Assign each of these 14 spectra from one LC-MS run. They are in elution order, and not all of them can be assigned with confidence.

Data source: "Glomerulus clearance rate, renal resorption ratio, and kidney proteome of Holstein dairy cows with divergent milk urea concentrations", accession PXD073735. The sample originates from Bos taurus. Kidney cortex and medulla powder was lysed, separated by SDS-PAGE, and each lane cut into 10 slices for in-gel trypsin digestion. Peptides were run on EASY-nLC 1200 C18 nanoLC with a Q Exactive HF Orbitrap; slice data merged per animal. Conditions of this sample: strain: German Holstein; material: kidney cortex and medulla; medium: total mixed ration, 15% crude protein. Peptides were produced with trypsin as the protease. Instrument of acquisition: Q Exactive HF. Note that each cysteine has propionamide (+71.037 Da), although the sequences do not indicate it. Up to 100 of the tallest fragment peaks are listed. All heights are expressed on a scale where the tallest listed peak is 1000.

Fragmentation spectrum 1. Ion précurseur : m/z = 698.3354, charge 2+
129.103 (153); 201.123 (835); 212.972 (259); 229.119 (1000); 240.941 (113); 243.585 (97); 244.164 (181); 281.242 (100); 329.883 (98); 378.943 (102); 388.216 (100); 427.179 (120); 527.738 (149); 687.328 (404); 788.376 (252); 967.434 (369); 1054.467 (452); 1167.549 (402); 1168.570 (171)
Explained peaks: none
Rank 1: unidentified

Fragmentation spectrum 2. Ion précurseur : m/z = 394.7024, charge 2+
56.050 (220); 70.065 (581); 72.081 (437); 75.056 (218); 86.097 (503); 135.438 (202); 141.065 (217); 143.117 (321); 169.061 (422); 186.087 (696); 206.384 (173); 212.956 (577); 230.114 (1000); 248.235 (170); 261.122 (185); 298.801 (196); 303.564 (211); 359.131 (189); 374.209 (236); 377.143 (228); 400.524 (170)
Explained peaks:
230.114  y2
377.143  y3
186.087  b2
169.061  b2-NH3
374.209  internal ILM(ox)
70.065  imm P
86.097  imm L/I
Rank 1: GQILM(ox)PN
Confidence: 95%
From protein: Large ribosomal subunit protein eL32 (RPL32, Q3SZQ6) | Residues: 51-57

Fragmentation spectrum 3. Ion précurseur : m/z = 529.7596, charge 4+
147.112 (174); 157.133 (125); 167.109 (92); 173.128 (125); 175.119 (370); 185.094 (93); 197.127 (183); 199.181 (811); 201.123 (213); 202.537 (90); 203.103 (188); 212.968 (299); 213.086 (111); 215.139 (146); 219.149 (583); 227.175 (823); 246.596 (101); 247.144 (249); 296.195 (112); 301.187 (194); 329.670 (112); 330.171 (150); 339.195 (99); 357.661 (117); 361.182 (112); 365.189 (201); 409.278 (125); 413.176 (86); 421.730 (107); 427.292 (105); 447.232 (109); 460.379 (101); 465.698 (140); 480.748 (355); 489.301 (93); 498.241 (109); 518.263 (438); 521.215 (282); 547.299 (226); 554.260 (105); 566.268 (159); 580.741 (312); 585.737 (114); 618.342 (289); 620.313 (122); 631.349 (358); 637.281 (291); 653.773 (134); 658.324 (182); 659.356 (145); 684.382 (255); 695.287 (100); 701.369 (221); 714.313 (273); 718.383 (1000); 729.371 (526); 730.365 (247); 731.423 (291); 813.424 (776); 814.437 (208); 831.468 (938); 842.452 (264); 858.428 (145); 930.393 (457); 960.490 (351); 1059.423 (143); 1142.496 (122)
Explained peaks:
175.119  y1
361.182  y3
498.241  y4
714.313  y6
357.661  y6++
930.393  y8
465.698  y8++
1059.423  y9
580.741  y10++
637.281  y11++
658.324  b5
329.670  b5++
729.371  b6
365.189  b6++
842.452  b7
421.730  b7++
413.176  y7-H2O++
521.215  y9-H2O++
701.369  a6
330.171  b5++ iso1
Rank 1: RPEFQALLTESESEHGER selected as M+1
Confidence: 99%
From protein: EPM2A interacting protein 1 (EPM2AIP1, A0AAA9T2N9) | Residues: 316-333

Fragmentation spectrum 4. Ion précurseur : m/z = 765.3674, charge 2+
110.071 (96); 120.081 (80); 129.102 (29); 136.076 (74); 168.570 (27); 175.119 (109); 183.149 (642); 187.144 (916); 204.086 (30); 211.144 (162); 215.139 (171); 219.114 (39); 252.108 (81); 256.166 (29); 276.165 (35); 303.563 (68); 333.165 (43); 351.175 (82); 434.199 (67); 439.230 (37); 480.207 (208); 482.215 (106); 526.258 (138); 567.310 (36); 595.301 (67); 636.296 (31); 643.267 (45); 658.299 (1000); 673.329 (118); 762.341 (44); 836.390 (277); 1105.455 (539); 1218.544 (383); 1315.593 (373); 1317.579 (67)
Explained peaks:
175.119  y1
276.165  y2
439.230  y3
526.258  y4
673.329  y5
836.390  y6
1105.455  y9
1218.544  y10
1315.593  y11
658.299  y11++
215.139  b2
187.144  a2
183.149  internal IP-CO
211.144  internal IP
480.207  internal PID(-h2o)GD
643.267  internal PID(-h2o)GDY
120.081  imm F
136.076  imm Y
Rank 1: TIPID(-h2o)GDYFSYTR
Confidence: 45%
Lower-ranked matches: TIPIDGD(-h2o)YFSYTR (prob. 45%)
From protein: Aldehyde dehydrogenase, mitochondrial (ALDH2, P20000) | Residues: 163-175

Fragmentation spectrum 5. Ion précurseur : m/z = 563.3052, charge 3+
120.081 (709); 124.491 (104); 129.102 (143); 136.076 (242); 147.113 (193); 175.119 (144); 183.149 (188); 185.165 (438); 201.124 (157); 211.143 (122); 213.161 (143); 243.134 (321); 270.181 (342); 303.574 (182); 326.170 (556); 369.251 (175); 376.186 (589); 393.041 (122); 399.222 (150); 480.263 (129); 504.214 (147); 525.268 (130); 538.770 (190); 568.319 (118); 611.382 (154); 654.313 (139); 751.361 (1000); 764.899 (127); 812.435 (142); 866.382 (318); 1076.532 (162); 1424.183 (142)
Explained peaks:
147.113  y1
525.268  y4
654.313  y5
751.361  y6
376.186  y6++
866.382  y7
1076.532  y9
538.770  y9++
213.161  b2
270.181  b3
369.251  b4
611.382  b6
129.102  y1-H2O
185.165  a2
183.149  internal PL-CO
211.143  internal PL
243.134  internal LE
326.170  internal PLD
504.214  internal PENY
136.076  imm Y
Rank 1: VIGVLEPLDPENYTK selected as M+1
Confidence: 99%
From protein: Elongation factor G, mitochondrial (GFM1, A0AAA9TGR1) | Residues: 560-574

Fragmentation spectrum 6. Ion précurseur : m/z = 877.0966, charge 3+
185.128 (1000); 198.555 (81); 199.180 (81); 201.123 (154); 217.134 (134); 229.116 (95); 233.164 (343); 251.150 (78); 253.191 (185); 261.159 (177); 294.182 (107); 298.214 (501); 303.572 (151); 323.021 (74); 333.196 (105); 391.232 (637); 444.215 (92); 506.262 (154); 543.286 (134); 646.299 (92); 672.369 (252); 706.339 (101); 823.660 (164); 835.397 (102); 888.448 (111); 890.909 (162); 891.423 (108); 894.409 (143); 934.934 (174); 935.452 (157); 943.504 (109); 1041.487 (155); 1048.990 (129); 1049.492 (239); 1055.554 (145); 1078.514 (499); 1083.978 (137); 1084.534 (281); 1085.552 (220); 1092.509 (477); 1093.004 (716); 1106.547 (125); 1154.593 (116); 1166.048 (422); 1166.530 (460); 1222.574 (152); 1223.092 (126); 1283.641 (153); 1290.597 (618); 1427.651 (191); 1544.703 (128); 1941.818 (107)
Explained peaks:
294.182  y2
391.232  y3
506.262  y4
706.339  y6
1078.514  y9
1290.597  y11
1427.651  y12
835.397  y14++
934.934  y16++
1048.990  y18++
1092.509  y19++
1166.048  y20++
1222.574  y21++
185.128  b2
298.214  b3
890.909  y15-NH3++
1083.978  y19-NH3++
233.164  internal LF-CO
251.150  internal LH
261.159  internal LF
1049.492  y18++ iso1
1093.004  y19++ iso1
Rank 1: ALLFSNNAQELHPDPFQAEDPFK selected as M+1
Confidence: 98%
From protein: Epidermal growth factor receptor substrate 15-like 1 (EPS15L1, A0A3Q1MMI6) | Residues: 687-709

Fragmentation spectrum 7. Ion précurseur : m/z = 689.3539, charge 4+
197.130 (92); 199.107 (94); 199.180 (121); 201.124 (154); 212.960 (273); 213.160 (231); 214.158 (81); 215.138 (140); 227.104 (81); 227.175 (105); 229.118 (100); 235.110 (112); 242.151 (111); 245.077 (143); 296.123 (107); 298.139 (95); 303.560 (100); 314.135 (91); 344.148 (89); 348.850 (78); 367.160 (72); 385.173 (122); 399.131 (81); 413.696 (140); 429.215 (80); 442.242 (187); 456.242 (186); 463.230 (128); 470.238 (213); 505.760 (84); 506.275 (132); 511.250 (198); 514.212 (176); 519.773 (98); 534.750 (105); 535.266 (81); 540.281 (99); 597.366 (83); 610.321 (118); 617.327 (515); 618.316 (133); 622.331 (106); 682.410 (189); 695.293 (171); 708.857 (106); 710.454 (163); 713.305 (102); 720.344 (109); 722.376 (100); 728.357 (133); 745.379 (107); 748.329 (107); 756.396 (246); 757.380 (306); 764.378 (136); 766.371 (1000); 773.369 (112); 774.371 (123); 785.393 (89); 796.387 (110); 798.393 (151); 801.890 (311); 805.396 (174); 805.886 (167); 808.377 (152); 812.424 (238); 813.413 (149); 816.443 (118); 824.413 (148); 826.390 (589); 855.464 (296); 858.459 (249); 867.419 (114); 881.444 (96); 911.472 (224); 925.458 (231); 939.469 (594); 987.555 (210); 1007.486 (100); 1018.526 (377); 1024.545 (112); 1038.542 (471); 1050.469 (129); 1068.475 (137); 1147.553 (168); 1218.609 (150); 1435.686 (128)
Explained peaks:
442.242  y4
756.396  y7
855.464  y8
1018.526  y9
1218.609  y11
766.371  y14++
511.250  y14+++
801.890  y15++
713.305  b7
826.390  b8
413.696  b8++
939.469  b9
470.238  b9++
1038.542  b10
519.773  b10++
695.293  b7-H2O
808.377  b8-H2O
798.393  a8
911.472  a9
296.123  internal PSE-H2O
314.135  internal PSE
385.173  internal APSE
514.212  internal PSEAE
Rank 1: IGCHGSSLLVLAPSEAEYVNSLASHK selected as M+1
Confidence: 90%
From protein: ATP-dependent RNA helicase (DDX31, A0AAA9RRF7) | Residues: 524-549

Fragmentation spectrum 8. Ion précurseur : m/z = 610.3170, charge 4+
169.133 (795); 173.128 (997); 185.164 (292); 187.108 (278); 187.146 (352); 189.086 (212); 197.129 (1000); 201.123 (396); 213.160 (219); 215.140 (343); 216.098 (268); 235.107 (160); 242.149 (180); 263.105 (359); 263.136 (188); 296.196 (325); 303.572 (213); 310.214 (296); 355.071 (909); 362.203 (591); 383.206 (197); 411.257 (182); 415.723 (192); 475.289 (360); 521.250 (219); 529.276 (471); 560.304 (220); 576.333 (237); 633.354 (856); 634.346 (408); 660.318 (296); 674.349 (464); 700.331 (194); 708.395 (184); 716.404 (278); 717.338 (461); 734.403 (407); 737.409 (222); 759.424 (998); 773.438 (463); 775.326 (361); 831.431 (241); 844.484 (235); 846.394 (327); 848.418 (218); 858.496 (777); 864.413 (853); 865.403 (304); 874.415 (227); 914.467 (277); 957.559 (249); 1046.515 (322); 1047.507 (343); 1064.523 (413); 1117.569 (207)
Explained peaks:
362.203  y3
475.289  y4
576.333  y5
633.354  y6
734.403  y7
1064.523  y10
529.276  b4
660.318  b5
717.338  b6
864.413  b7
716.404  y7-H2O
831.431  y8-NH3
415.723  y8-H2O++
1046.515  y10-H2O
1047.507  y10-NH3
1117.569  y21-NH3++
383.206  b3-H2O
846.394  b7-H2O
310.214  internal PVI
411.257  internal PVIT
Rank 1: WTLQMGFPVITVDTNTGTISQK selected as M+1
Confidence: 90%
From protein: Aminopeptidase N (ANPEP, P79098) | Residues: 541-562

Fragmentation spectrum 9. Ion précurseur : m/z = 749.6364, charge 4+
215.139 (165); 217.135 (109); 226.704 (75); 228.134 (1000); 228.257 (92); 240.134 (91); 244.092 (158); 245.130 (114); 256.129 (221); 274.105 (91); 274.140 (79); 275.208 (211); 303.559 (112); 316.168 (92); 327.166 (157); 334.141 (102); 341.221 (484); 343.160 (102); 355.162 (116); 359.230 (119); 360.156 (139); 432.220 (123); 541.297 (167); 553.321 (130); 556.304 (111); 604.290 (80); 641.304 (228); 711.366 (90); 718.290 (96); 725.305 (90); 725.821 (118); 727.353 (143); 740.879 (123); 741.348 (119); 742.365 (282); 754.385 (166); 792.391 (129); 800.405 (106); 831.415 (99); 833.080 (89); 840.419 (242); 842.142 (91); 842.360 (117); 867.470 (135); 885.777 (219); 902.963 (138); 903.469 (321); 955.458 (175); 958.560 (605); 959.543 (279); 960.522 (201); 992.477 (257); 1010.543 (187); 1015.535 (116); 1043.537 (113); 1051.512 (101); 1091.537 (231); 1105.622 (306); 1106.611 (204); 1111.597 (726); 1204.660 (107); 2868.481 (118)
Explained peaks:
275.208  y2
958.560  y8
1105.622  y9
553.321  y9++
902.963  y15++
228.134  b2
341.221  b3
343.160  internal DLN
360.156  internal PFD
903.469  y15++ iso1
Rank 1: NIIPFDQM(ox)TIEDLNEVFPETKLDKK selected as M+2
Confidence: 80%
Lower-ranked matches: NIIPFDQM(ox)TIEDLN(deam)EVFPETKLDKK selected as M+1 (prob. 10%); other (prob. 10%)
From protein: ATP synthase peripheral stalk subunit d, mitochondrial (ATP5PD, P13620) | Residues: 124-148

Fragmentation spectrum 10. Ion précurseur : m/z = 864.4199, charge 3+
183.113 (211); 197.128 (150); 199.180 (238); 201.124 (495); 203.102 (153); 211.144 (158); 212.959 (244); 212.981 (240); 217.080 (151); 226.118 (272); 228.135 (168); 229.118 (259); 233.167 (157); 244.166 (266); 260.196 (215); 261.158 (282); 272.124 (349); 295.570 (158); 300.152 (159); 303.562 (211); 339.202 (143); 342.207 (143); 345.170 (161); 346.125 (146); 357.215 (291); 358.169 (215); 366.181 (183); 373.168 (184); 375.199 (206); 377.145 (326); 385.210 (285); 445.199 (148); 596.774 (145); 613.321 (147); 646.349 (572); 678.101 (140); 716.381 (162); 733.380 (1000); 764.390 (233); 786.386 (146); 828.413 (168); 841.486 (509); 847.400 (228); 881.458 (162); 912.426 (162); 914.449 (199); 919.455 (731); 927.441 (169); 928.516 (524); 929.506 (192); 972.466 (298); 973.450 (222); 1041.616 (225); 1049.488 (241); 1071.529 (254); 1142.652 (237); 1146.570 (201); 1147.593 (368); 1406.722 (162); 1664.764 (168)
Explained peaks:
261.158  y2
375.199  y3
646.349  y6
733.380  y7
919.455  y8
272.124  b3
385.210  b4
613.321  b6
1071.529  b10
358.169  y3-NH3
357.215  a4
346.125  internal SEE
Rank 1: VGDIIDISEEVEEGWWSGTLNNK selected as M+1
Confidence: 90%
From protein: CD2 associated protein (CD2AP, A0A3Q1ME19) | Residues: 260-282

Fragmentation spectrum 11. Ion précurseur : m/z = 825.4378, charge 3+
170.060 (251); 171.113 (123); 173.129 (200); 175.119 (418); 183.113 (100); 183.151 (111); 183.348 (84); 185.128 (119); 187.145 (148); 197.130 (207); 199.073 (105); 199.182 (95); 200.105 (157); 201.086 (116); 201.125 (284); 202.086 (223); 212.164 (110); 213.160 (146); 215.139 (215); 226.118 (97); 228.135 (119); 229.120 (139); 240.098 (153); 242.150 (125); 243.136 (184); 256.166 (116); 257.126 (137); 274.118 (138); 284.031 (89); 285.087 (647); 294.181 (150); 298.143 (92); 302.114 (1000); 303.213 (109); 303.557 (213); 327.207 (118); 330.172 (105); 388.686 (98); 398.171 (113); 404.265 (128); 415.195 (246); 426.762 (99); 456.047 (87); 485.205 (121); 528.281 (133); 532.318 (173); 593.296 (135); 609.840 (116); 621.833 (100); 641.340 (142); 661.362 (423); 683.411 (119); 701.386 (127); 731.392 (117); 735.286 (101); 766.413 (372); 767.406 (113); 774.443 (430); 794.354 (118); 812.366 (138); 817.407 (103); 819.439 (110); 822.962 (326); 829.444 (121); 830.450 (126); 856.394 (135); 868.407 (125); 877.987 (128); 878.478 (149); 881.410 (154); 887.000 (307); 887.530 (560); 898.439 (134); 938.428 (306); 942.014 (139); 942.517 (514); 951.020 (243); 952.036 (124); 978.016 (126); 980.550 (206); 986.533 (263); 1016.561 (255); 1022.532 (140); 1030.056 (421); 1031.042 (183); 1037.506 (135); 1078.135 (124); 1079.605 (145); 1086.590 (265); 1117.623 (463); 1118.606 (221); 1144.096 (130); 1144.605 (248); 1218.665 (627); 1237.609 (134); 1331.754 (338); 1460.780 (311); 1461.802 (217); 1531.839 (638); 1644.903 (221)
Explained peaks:
175.119  y1
303.213  y2
404.265  y3
532.318  y4
661.362  y5
774.443  y6
887.530  y7
1016.561  y8
1117.623  y9
1218.665  y10
609.840  y10++
1331.754  y11
1460.780  y12
1531.839  y13
766.413  y13++
1644.903  y14
822.962  y14++
887.000  y15++
951.020  y16++
986.533  y17++
1030.056  y18++
1086.590  y19++
1144.096  y20++
302.114  b2
415.195  b3
877.987  y15-H2O++
878.478  y15-NH3++
942.014  y16-H2O++
942.517  y16-NH3++
978.016  y17-NH3++
812.366  b7-NH3
1237.609  b11-H2O
274.118  a2
819.439  precursor-NH3+++
173.129  internal LS-CO
183.113  internal LS-H2O
185.128  internal IA
187.145  internal LT-CO
197.130  internal LT-H2O
200.105  internal AQ
201.086  internal AE
201.125  internal LS
215.139  internal LT
229.120  internal DL
242.150  internal QI
243.136  internal EL
257.126  internal QQ
1144.605  y20++ iso1
Rank 1: WDLSAQQIAELTTELIEQTKR selected as M+1
Confidence: 99%
From protein: Thimet oligopeptidase (THOP1, Q1JPJ8) | Residues: 26-46

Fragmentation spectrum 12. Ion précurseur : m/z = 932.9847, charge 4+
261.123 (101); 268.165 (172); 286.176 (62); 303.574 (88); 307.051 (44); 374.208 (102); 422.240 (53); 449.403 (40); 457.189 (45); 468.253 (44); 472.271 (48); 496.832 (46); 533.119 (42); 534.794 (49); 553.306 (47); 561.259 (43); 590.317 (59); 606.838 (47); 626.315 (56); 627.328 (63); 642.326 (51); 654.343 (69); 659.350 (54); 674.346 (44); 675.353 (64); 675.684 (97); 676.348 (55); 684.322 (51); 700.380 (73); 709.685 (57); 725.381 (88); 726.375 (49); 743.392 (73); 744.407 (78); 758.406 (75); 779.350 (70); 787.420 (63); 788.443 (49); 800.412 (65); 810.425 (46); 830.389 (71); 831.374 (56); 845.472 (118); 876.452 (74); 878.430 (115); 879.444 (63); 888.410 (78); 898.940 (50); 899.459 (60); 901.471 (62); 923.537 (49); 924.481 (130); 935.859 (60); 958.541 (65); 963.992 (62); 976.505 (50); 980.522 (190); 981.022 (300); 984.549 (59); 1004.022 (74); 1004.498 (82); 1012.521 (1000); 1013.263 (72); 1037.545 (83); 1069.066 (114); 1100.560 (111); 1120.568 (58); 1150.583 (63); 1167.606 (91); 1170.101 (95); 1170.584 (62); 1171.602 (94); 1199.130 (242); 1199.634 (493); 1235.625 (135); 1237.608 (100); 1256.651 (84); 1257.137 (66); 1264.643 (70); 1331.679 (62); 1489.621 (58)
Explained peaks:
1100.560  y10
1237.608  y11
963.992  y18++
1012.521  y19++
675.353  y19+++
1069.066  y20++
1150.583  y21++
1199.130  y22++
286.176  b3
743.392  b8
984.549  b11
980.522  y19-CH4SO++
1004.022  y19-NH3++
268.165  b3-H2O
626.315  b7-H2O
725.381  b8-H2O
374.208  internal PYI
675.684  y19+++ iso1
981.022  y19-CH4SO++ iso1
1199.634  y22++ iso1
Rank 1: ATLATDAVIGAMTNPYIPGSGYVLLHHVM(ox)GSLEGVR selected as M+2
Confidence: 85%
Lower-ranked matches: other (prob. 15%)
From protein: Pyridine nucleotide-disulfide oxidoreductase domain-containing protein 2 (PYROXD2, Q3MHH6) | Residues: 242-277

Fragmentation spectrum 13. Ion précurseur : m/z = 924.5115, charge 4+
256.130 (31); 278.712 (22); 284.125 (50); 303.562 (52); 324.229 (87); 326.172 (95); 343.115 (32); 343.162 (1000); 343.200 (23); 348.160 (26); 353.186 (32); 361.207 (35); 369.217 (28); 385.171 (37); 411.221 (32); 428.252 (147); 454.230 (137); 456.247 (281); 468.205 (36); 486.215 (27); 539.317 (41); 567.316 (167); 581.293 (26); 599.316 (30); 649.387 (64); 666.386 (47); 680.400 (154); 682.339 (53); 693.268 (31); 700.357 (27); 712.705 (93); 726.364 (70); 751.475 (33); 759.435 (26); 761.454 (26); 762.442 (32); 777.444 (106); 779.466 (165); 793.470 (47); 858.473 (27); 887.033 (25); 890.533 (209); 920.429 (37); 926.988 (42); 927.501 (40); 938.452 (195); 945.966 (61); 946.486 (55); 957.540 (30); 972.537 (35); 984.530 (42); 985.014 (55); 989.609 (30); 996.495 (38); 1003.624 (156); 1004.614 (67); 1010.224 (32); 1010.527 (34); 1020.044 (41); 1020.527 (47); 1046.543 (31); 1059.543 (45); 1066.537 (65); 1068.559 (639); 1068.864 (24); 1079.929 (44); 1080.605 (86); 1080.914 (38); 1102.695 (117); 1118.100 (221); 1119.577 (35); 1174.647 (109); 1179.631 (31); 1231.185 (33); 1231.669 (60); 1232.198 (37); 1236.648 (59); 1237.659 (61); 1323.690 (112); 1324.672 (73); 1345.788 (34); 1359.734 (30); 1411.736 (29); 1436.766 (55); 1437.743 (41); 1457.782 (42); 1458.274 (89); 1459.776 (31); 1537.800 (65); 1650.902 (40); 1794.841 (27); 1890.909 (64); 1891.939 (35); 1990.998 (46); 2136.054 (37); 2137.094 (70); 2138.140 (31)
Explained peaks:
361.207  y3
726.364  y6
938.452  y8
1066.537  y9
1179.631  y10
1236.648  y11
1323.690  y12
1436.766  y13
1537.800  y14
1650.902  y15
926.988  y17++
984.530  y18++
1020.044  y19++
1068.559  y20++
712.705  y20+++
1118.100  y21++
1174.647  y22++
1231.185  y23++
1359.734  y25++
1457.782  y27++
1079.929  y30+++
343.162  b3
456.247  b4
666.386  b6
779.466  b7
1345.788  b12
343.200  y3-H2O
920.429  y8-H2O
1059.543  y20-H2O++
761.454  b7-H2O
762.442  b7-NH3
428.252  a4
751.475  a7
284.125  internal PAD
324.229  internal IPL
326.172  internal PVE
385.171  internal PADT
454.230  internal PVEQ
567.316  internal PVEQL
680.400  internal PVEQLI
1237.659  y11 iso1
1458.274  y27++ iso1
Rank 1: DINIPLLPVEQLIVPADTTLTLSGLKPDTTYDVK selected as M+2
Confidence: 99%
From protein: Receptor-type tyrosine-protein phosphatase delta (PTPRD, A0A3Q1LUB1) | Residues: 960-993

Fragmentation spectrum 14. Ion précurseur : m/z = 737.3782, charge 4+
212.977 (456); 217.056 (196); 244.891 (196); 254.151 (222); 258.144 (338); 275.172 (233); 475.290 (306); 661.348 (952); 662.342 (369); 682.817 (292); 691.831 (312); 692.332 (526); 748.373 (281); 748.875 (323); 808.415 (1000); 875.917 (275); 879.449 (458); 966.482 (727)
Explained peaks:
275.172  y2
475.290  y4
661.348  y6
808.415  y7
879.449  y8
966.482  y9
258.144  b3
691.831  b13++
748.373  b14++
682.817  b13-H2O++
692.332  b13++ iso1
748.875  b14++ iso1
Rank 1: SGLTTVSQHDIDQLLADAISAFGESLQK selected as M+2
Confidence: 90%
From protein: Nucleoporin 205 (NUP205, A0A3Q1N4S4) | Residues: 1974-2001